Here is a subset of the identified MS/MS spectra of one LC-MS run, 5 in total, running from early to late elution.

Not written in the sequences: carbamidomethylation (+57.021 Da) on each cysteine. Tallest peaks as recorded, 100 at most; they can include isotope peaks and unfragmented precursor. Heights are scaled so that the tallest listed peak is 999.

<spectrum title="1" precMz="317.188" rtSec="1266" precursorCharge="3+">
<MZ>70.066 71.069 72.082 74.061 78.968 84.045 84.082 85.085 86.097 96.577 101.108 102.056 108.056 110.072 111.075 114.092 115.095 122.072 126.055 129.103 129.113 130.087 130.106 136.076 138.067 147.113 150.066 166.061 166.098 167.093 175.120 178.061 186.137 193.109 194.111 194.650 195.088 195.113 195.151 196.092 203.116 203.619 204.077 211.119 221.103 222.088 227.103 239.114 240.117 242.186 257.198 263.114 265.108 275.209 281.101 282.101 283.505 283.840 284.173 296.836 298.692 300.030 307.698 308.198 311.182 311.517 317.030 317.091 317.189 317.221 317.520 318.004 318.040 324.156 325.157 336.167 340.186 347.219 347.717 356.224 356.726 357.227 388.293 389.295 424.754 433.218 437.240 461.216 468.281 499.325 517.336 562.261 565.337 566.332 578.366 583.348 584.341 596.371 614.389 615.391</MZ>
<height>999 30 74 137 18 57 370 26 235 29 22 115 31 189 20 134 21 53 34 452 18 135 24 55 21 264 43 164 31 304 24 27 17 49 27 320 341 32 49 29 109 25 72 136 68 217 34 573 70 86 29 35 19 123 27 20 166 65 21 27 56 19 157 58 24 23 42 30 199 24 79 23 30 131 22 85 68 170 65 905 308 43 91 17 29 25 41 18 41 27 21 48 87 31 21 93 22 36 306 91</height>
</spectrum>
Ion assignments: 147.113 y1, 74.061 y1^2, 275.209 y2, 388.293 y3, 194.650 y3^2, 517.336 y4, 614.389 y5, 307.698 y5^2, 356.224 y6^2, 424.754 y7^2, 283.505 y7^3, 239.114 b2, 336.167 b3, 433.218 b4, 562.261 b5, 129.103 y1-H2O, 130.087 y1-NH3, 257.198 y2-H2O, 186.137 y3-NH3^2, 499.325 y4-H2O, 298.692 y5-H2O^2, 347.219 y6-H2O^2, 221.103 b2-H2O, 211.119 a2, 311.182 precursor-H2O^3, 317.189 precursor^3, 195.113 int(PP), 227.103 int(PE), 242.186 int(LK), 324.156 int(PPE), 340.186 int(PEL), 437.240 int(PPEL), 461.216 int(HPPE), 468.281 int(PELK), 565.337 int(PPELK), 70.066 Imm-P, 84.045 Imm-E-H2O, 84.082 Imm-K-NH3, 86.097 Imm-L/I, 101.108 Imm-K, 102.056 Imm-E, 110.072 Imm-H, 71.069 Imm-P iso1, 85.085 Imm-K-NH3 iso1, 111.075 Imm-H iso1, 130.106 y1-H2O iso1, 195.151 y3^2 iso1, 240.117 b2 iso1, 283.840 y7^3 iso1, 284.173 y7^3 iso2, 308.198 y5^2 iso1, 311.517 precursor-H2O^3 iso1, 317.520 precursor^3 iso1, 325.157 int(PPE) iso1, 347.717 y6-H2O^2 iso1, 356.726 y6^2 iso1, 357.227 y6^2 iso2, 389.295 y3 iso1, 615.391 y5 iso1
Candidate: THPPELKK [99%]
Modified residues: none
Intensity explained: 77%
Source protein: Probable small nuclear ribonucleoprotein G (snr-7, Q9N4G9)
Taxon: Caenorhabditis elegans
Order taken from the database: none

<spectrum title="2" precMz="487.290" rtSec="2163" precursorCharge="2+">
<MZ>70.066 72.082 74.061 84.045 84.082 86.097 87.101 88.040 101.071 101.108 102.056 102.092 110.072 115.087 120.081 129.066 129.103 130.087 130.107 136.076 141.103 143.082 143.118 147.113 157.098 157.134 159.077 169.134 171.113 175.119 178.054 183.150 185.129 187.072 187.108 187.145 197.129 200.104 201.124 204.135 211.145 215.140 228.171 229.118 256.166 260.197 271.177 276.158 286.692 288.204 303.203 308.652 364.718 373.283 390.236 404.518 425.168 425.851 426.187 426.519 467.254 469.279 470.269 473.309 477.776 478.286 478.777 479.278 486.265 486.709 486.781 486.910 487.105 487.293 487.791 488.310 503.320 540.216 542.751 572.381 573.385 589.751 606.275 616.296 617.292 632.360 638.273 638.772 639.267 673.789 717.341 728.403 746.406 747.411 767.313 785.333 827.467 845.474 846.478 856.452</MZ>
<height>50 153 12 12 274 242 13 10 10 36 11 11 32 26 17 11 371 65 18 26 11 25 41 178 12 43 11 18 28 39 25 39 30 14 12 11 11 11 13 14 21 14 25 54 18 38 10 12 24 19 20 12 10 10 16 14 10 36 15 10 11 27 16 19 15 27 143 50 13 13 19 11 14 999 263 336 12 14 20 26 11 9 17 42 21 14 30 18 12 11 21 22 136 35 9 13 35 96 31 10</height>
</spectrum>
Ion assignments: 147.113 y1, 303.203 y3, 390.236 y4, 503.320 y5, 632.360 y6, 746.406 y7, 845.474 y8, 228.171 b2, 728.403 b7, 827.467 b8, 129.103 y1-H2O, 130.087 y1-NH3, 187.108 y4-NH3^2, 211.145 b2-NH3, 101.108 a1, 478.286 precursor-H2O^2, 478.777 precursor-NH3^2, 72.082 Imm-V, 84.045 Imm-E-H2O, 84.082 Imm-K-NH3, 86.097 Imm-L/I, 102.056 Imm-E, 87.101 Imm-L/I iso1, 130.107 y1-H2O iso1, 479.278 precursor-NH3^2 iso1, 747.411 y7 iso1, 846.478 y8 iso1
Candidate: KVNELSGVK [99%]
Modified residues: none
Intensity explained: 41%
Source protein: 26S proteasome regulatory subunit 7 (rpt-1, Q18787)
Taxon: Caenorhabditis elegans
Order taken from the database: none

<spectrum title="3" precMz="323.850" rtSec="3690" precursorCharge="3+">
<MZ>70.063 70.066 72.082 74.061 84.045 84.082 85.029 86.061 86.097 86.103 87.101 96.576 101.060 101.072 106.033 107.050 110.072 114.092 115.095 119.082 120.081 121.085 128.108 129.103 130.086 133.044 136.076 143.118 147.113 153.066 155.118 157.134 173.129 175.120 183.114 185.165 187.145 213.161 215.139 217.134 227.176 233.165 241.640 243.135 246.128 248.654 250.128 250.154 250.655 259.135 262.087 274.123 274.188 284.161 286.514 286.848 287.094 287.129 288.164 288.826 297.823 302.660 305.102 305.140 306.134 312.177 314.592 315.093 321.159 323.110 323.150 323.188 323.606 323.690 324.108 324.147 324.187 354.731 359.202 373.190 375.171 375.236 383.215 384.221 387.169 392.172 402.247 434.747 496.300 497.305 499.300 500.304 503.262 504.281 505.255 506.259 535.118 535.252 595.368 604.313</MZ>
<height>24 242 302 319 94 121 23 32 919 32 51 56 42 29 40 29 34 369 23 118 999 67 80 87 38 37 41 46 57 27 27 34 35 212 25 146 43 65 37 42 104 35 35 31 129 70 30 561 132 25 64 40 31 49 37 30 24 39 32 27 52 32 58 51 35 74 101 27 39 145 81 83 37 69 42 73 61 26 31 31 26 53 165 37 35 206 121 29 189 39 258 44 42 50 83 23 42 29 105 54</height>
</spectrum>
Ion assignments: 175.120 y1, 312.177 y2, 383.215 y3, 496.300 y4, 248.654 y4^2, 595.368 y5, 354.731 y6^2, 434.747 y7^2, 262.087 b2, 375.171 b3, 74.061 a1, 373.190 int(CIV), 72.082 Imm-V, 86.097 Imm-L/I, 110.072 Imm-H, 133.044 Imm-C(cam), 87.101 Imm-L/I iso1, 384.221 y3 iso1, 497.305 y4 iso1
Candidate: TCIVIAHR [98%]
Modified residues: only the fixed ones
Intensity explained: 29%
Order taken from the database: none

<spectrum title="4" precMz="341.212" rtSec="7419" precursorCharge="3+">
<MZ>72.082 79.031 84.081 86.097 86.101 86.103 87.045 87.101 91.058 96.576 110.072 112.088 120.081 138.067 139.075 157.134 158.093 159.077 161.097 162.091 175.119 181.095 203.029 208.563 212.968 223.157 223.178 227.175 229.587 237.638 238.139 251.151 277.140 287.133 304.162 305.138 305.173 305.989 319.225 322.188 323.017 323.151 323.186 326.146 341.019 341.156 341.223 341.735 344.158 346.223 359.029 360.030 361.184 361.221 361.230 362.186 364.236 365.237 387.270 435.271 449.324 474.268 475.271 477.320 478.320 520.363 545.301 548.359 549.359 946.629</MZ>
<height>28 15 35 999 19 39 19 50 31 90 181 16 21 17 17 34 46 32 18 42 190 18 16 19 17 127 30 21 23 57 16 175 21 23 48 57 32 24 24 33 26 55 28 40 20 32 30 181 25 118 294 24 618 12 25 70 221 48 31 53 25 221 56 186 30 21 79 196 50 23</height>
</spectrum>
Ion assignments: 175.119 y1, 304.162 y2, 361.184 y3, 181.095 y3^2, 474.268 y4, 237.638 y4^2, 545.301 y5, 251.151 b2, 364.236 b3, 477.320 b4, 548.359 b5, 158.093 y1-NH3, 287.133 y2-NH3, 344.158 y3-NH3, 346.223 b3-H2O, 223.157 a2, 449.324 a4, 520.363 a5, 227.175 int(IL), 86.097 Imm-L/I, 110.072 Imm-H, 112.088 Imm-R-NH3, 238.139 y4^2 iso1, 362.186 y3 iso1, 365.237 b3 iso1, 475.271 y4 iso1, 478.320 b4 iso1, 549.359 b5 iso1
Candidate: HILLALGER [99%]
Modified residues: none
Intensity explained: 70%
Source protein: Myosin, essential light chain (mlc-3, P53014)
Taxon: Caenorhabditis elegans
Order taken from the database: H1-I2

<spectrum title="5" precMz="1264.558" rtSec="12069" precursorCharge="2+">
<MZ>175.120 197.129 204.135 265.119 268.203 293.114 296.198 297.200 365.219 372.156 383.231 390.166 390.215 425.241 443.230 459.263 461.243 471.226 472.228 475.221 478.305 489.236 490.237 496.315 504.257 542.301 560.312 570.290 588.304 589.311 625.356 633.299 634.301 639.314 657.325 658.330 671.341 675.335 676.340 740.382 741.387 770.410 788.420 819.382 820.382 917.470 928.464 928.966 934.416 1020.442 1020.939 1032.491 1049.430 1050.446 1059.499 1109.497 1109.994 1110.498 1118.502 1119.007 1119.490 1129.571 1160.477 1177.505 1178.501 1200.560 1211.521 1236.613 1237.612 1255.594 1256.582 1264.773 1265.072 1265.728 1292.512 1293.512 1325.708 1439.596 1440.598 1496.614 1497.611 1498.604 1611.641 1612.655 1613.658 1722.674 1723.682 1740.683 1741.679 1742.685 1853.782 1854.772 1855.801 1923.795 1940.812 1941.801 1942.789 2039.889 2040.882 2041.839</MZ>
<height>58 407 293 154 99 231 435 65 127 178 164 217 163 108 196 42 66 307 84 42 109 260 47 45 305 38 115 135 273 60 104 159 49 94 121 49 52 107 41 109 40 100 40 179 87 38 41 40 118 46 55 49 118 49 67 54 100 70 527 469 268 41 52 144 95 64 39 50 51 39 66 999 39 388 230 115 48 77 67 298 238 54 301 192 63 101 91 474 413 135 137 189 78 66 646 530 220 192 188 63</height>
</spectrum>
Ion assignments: 204.135 y2, 390.215 y3, 504.257 y4, 1496.614 y12, 1611.641 y13, 1740.683 y14, 1853.782 y15, 1940.812 y16, 2039.889 y17, 1020.442 y17^2, 1118.502 y19^2, 293.114 b2, 390.166 b3, 489.236 b4, 588.304 b5, 675.335 b6, 788.420 b7, 917.470 b8, 1032.491 b9, 1722.674 y14-H2O, 1923.795 y16-NH3, 1109.497 y19-H2O^2, 1109.994 y19-NH3^2, 372.156 b3-H2O, 471.226 b4-H2O, 570.290 b5-H2O, 657.325 b6-H2O, 770.410 b7-H2O, 265.119 a2, 461.243 a4, 560.312 a5, 197.129 int(PV), 296.198 int(PVV), 383.231 int(PVVS), 459.263 int(YPVV), 496.315 int(PVVSI), 625.356 int(PVVSIE), 297.200 int(PVV) iso1, 472.228 b4-H2O iso1, 490.237 b4 iso1, 589.311 b5 iso1, 658.330 b6-H2O iso1, 676.340 b6 iso1, 1020.939 y17^2 iso1, 1110.498 y19-NH3^2 iso1, 1119.007 y19^2 iso1, 1497.611 y12 iso1, 1498.604 y12 iso2, 1612.655 y13 iso1, 1613.658 y13 iso2, 1723.682 y14-H2O iso1, 1741.679 y14 iso1, 1742.685 y14 iso2, 1854.772 y15 iso1, 1941.801 y16 iso1, 1942.789 y16 iso2, 2040.882 y17 iso1
Candidate: EYPVVSIEDAFDQDDWDNWGK [99%]
Modified residues: none
Intensity explained: 68%
Source protein: Enolase (enol-1, Q27527)
Taxon: Caenorhabditis elegans
Order taken from the database: E1-Y2, A10-D17, G20-K21

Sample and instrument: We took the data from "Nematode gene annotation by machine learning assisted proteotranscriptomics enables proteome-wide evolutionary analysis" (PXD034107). Organism(s): Caenorhabditis elegans. Sample conditions: fraction: gel slice 7. The proteins underwent trypsin digestion. The mass spectrometer used was Q Exactive, with HCD as the fragmentation method.